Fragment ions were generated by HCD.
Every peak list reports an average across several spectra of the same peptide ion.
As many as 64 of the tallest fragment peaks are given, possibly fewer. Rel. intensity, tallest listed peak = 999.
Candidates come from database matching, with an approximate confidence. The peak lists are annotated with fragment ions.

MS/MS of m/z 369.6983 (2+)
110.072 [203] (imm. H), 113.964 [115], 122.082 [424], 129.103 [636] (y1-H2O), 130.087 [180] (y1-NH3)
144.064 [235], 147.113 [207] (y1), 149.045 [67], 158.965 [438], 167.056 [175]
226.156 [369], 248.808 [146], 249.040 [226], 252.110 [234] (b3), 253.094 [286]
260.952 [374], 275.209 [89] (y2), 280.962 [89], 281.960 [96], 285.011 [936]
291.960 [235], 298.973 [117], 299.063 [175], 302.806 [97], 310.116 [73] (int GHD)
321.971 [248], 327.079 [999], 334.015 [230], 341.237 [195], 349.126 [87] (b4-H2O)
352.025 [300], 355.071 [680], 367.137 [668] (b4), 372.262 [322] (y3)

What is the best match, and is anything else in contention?
GGHDPKK [confident]

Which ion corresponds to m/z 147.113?
It is y1 at m/z 147.113: the last residue (K), charge 1+.

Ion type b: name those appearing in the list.
b3 and b4.

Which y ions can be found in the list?
y1, y2 and y3.

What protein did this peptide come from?
Pyruvate dehydrogenase E1 component (aceE, P0AFG8), residues 363 to 369.